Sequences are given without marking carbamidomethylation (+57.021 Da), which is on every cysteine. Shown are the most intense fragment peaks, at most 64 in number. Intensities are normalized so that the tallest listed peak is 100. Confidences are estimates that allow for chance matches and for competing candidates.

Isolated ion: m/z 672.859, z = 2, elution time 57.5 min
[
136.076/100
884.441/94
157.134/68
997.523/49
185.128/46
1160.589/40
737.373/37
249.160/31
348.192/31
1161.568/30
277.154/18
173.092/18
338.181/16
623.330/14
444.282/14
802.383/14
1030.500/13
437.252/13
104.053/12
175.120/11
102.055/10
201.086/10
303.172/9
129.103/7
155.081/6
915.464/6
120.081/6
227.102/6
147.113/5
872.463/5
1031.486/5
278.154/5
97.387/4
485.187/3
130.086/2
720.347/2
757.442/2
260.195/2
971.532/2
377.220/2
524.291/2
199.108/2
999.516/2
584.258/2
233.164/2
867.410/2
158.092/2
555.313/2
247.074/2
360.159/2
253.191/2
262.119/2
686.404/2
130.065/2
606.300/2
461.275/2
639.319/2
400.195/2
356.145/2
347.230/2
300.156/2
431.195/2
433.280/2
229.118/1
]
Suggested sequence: ALYLFNWVYR (99%)
Chemical formula: C68H93N15O14; Cleavages seen: 8 of 9; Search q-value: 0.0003; Precursor neutral mass: 1343.703 Da; Stretches of unproven order: A1-L2
Assignments: 120.081 [F immonium], 136.076 [Y immonium], 157.134 [a2], 158.092 [y1-NH3], 175.120 [y1], 185.128 [b2], 249.160 [internal LY-CO], 262.119 [internal FN], 277.154 [internal LY], 338.181 [y2], 348.192 [b3], 400.195 [internal NWV], 433.280 [a4], 437.252 [y3], 461.275 [b4], 606.300 [y4-NH3], 623.330 [y4], 720.347 [y5-NH3], 737.373 [y5], 867.410 [y6-NH3], 884.441 [y6], 997.523 [y7], 1160.589 [y8]

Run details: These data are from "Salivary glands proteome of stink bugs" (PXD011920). Recorded for this sample: material: salivary glands (mature females); extract: soluble protein, trypsin digest. The enzyme used for digestion was trypsin. The spectra were recorded on Q Exactive Plus.